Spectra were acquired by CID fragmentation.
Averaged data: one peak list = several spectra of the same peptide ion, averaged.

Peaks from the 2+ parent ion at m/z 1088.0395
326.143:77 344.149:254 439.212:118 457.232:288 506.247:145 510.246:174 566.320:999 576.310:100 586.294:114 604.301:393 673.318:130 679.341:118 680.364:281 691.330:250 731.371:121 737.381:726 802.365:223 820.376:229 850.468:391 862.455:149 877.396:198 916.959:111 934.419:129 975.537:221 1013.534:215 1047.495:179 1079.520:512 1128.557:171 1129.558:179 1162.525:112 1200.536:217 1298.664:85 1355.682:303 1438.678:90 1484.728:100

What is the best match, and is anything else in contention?
#1 AGSQIFSEGGLDYLGNPSLIH (confidence 0.99)

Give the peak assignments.
566.320 (y(5)) | 737.381 (y(7)) | 1079.520 (parent-NH3++) | 604.301 (b(6)) | 850.468 (y(8)) | 1355.682 (y(13)) | 457.232 (b(5)) | 680.364 (y(6)) | 344.149 (b(4)) | 691.330 (b(7)) | 820.376 (b(8)) | 802.365 (b(8)-H2O) | 1013.534 (y(9)) | 877.396 (b(9)) | 1047.495 (b(11)) | 1129.558 (y(10) isotope) | 1128.557 (y(10)) | 673.318 (b(7)-H2O) | 934.419 (b(10)) | 586.294 (b(6)-H2O) | 1162.525 (b(12)) | 1484.728 (y(14)) | 576.310 (a(6)) | 1438.678 (b(14)) | 1298.664 (y(12)) | 326.143 (b(4)-H2O)